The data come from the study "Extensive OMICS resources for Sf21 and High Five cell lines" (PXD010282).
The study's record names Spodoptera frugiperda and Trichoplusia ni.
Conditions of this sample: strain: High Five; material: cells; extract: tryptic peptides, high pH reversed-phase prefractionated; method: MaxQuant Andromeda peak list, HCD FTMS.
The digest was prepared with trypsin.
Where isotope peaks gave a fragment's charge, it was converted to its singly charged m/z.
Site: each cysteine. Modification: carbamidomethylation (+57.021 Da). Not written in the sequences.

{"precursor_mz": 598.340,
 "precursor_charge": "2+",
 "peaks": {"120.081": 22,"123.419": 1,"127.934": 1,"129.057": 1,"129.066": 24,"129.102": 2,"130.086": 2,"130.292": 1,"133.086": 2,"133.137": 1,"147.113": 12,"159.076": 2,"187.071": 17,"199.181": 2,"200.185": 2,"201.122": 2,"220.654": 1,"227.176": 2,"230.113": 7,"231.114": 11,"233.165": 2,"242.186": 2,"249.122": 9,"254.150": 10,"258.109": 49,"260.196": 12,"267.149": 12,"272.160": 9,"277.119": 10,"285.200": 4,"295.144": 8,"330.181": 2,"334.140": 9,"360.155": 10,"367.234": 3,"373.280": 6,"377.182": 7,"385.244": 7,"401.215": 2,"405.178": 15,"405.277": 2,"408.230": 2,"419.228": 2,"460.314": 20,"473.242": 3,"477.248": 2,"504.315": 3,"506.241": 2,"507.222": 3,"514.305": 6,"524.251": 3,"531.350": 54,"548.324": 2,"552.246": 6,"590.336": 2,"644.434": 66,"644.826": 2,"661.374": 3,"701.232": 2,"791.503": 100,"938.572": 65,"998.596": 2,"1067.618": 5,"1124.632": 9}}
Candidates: {"AGEFFIASLLK": "99%"}
Intensity explained: 88%
Species: Trichoplusia ni
Fragment matches: [(147.113, "y1"), (260.196, "y2"), (373.280, "y3"), (460.314, "y4"), (531.350, "y5"), (644.434, "y6"), (791.503, "y7"), (938.572, "y8"), (1067.618, "y9"), (1124.632, "y10"), (129.066, "b2"), (258.109, "b3"), (405.178, "b4"), (552.246, "b5"), (129.102, "y1-H2O"), (130.086, "y1-NH3"), (242.186, "y2-H2O"), (230.113, "a3"), (377.182, "a4"), (524.251, "a5"), (159.076, "internal AS"), (187.071, "internal GE"), (199.181, "internal LL-CO"), (201.122, "internal SL"), (227.176, "internal LL"), (249.122, "internal EF-CO"), (254.150, "internal IAS-H2O"), (267.149, "internal FF-CO"), (272.160, "internal IAS"), (277.119, "internal EF"), (295.144, "internal FF"), (334.140, "internal GEF"), (385.244, "internal IASL"), (408.230, "internal FFI"), (419.228, "internal FIAS"), (120.081, "immonium F")]